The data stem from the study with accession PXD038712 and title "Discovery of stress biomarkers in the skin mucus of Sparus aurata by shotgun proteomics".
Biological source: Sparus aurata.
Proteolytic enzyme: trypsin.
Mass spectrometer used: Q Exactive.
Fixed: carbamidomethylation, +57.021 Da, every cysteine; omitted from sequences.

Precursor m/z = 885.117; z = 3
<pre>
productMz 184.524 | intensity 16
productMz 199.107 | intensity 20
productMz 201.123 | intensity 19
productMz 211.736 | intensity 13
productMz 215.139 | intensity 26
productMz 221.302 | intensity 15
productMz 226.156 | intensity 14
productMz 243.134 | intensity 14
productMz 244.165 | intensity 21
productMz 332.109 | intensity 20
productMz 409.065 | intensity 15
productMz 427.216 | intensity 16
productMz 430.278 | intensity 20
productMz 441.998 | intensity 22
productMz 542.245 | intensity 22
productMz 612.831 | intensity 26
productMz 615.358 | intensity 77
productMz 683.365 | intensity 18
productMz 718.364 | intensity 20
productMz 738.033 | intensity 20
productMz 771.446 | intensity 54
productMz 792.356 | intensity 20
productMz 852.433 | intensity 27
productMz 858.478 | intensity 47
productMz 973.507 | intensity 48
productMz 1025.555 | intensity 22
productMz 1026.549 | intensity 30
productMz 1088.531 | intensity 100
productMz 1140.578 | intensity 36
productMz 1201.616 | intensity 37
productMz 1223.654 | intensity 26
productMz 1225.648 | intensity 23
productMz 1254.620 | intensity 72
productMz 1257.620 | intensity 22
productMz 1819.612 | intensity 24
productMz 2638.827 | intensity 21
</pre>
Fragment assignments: 199.11 (PT internal), 215.14 (a2), 243.13 (b2), 427.22 (PTID internal), 430.28 (y4), 542.25 (PTIDD internal), 615.36 (y6), 771.45 (y8), 858.48 (y9), 973.51 (y10), 1025.56 (b8), 1088.53 (y11), 1140.58 (b9), 1201.62 (y12), 1254.62 (b10)
Matches:
  IEQAQRWIDNPTIDDSGVGQAAIR, probability 90%
Modified residues: none
Formula: C113H181N35O39
Intensity explained: 59%
Bonds covered: 11 of 23
Protein: Vinculin (VCL, A0A671YIS2)
Residues: 497-520
Taxon: Sparus aurata
Precursor neutral mass: 2652.329 Da
Order taken from the database: I1-E2, Q3-I8, P11-T12, G17-V18, G19-Q20, A21-R24